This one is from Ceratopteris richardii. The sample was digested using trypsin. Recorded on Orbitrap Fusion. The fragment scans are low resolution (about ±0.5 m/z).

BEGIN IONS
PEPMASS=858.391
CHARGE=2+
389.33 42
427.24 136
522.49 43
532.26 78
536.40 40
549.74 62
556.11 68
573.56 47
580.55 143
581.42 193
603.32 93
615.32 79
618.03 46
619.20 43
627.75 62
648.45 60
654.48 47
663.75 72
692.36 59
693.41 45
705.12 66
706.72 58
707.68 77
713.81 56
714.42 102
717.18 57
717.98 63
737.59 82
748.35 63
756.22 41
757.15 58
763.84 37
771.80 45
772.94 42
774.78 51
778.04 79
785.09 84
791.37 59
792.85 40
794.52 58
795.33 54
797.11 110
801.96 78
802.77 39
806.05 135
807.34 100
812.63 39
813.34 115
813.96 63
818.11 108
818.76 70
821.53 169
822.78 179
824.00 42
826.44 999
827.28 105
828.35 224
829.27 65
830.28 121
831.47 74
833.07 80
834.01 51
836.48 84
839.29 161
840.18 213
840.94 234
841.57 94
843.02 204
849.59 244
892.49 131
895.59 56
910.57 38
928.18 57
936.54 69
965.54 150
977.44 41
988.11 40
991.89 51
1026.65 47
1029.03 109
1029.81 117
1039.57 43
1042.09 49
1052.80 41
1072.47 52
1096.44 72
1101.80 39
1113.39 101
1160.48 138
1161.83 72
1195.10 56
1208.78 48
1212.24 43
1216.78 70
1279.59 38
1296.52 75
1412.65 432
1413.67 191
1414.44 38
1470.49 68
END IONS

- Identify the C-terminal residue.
  Arginine, R.

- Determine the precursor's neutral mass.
  (m/z − 1.00728) × 2 = 1714.767 Da.

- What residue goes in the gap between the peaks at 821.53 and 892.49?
  The observed gap, 70.96, agrees with the residue mass of alanine (A), 71.04.

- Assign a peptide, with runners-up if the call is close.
  [+42.0106]-AELAEMHAAM[+15.9949]PTTER
How sure: high, 99%

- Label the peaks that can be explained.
  b4 427.24, y5 603.32, y13^2 737.59, y7 821.53, parent-H2O^2 849.59, y8 892.49, b8 895.59, b10 1113.39, y10 1160.48, b13 1412.65, b13 13C 1413.67